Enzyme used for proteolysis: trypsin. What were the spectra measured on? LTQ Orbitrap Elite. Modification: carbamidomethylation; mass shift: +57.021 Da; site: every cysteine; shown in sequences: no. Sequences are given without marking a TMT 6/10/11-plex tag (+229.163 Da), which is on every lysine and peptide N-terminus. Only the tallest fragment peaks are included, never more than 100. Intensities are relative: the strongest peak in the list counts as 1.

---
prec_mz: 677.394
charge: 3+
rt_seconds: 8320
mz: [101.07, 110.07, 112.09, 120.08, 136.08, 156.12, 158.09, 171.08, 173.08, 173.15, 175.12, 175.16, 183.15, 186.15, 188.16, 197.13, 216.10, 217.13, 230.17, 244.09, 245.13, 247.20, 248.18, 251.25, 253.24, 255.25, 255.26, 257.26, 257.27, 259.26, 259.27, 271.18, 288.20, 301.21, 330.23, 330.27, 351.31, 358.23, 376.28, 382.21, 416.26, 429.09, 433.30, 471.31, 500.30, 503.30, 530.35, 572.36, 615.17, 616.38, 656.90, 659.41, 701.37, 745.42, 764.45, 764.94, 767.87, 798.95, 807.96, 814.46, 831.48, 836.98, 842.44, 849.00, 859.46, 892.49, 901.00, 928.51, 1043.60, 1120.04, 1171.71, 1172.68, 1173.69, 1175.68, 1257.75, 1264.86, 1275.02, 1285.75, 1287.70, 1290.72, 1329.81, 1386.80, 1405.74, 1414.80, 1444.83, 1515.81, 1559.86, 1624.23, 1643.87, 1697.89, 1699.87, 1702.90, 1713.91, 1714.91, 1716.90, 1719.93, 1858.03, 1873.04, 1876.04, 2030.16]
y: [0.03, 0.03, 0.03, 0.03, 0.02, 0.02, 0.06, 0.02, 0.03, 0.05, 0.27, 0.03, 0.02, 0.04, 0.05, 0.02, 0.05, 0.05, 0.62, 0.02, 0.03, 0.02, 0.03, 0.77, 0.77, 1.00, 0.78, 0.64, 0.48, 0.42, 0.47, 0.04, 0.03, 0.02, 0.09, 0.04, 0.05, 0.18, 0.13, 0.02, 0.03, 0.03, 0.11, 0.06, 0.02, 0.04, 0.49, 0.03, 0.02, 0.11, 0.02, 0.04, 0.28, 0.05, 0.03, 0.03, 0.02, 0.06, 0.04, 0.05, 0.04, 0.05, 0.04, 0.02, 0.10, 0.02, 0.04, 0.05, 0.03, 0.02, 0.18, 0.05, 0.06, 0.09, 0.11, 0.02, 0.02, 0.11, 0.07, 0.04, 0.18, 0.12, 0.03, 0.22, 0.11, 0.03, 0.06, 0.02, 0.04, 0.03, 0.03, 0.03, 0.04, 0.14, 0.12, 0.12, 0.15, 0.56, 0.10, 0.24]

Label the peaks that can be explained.
175.12 → y(1)
288.20 → y(2)
416.26 → y(3)
503.30 → y(4)
616.38 → y(5)
745.42 → y(6)
859.46 → y(7)
1329.81 → y(9)
1444.83 → y(10)
1559.86 → y(11)
836.98 → y(12)²⁺
358.23 → b(1)
471.31 → b(2)
701.37 → b(4)
814.46 → b(5)
1171.71 → b(6)
1285.75 → b(7)
1414.80 → b(8)
764.45 → b(9)²⁺
807.96 → b(10)²⁺
158.09 → y(1)-NH3
271.18 → y(2)-NH3
842.44 → y(7)-NH3
656.90 → y(9)-NH3²⁺
798.95 → b(10)-H2O²⁺
330.23 → a(1)
1257.75 → a(7)
1386.80 → a(8)
2030.16 → p
101.07 → imm(Q)
112.09 → imm(R-NH3)
230.17 → intact tag

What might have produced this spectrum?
{"QLDDLKNELSQLR": "99%"}